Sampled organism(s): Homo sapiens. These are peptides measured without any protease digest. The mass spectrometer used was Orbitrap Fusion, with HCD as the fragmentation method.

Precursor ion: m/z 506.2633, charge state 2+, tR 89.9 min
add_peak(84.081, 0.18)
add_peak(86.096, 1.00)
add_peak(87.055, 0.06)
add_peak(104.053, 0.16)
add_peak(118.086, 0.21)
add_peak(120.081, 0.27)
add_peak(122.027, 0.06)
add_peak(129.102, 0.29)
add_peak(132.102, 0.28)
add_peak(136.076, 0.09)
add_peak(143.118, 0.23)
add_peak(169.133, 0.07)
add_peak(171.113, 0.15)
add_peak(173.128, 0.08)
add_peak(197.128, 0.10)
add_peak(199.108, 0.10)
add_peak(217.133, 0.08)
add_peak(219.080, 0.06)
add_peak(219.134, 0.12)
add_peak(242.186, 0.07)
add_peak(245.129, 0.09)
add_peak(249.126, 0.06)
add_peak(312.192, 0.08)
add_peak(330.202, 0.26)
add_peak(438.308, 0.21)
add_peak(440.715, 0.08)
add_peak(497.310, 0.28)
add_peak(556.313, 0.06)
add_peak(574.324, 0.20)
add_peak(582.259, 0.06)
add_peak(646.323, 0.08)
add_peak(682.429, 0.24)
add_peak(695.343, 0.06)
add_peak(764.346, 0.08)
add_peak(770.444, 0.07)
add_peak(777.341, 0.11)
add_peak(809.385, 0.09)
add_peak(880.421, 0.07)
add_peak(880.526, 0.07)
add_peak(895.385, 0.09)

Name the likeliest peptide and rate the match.
AM(+15.99)YSLINAL
Match confidence: 0.99
Alternatives: nothing close

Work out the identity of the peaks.
imm. L/I 86.096
y1 132.102
imm. M 104.053
imm. Y 136.076
b7 809.385
b8 880.421
b2 219.080
b5 582.259
imm. N 87.055
b6 695.343